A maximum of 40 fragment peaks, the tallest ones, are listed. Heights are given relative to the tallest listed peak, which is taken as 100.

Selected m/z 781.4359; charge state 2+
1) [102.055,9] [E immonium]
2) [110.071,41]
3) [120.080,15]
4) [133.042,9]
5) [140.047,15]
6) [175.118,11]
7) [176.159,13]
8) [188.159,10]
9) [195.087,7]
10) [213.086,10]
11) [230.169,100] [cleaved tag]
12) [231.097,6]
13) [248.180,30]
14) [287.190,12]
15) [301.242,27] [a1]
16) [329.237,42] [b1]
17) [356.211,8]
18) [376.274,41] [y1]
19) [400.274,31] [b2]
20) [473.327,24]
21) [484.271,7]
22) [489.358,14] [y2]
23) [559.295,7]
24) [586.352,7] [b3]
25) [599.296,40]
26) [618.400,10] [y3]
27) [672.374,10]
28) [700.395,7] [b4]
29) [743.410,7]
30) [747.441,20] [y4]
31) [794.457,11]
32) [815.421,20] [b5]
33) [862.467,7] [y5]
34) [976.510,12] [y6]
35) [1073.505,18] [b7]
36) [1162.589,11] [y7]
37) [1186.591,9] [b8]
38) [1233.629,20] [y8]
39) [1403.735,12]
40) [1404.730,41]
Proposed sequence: [+229.1629]-VAWNDEEIK[+229.1629] [confident, 99%]
Chemical formula: C65[13C]8H114N14[15N]2O21
Calculated monoisotopic mass: 1560.8554 Da
Cleavages seen: 8 of 8
Protein match: CARD domain-containing protein (NEMVEDRAFT_v1g233527, A7SRU0)
Observed mass: 1560.857 Da
Order not shown by the fragments: none

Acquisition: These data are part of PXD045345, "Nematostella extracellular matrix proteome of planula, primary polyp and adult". The sample originates from Nematostella vectensis. Peptides were generated by digestion with trypsin. These spectra were measured on Q Exactive.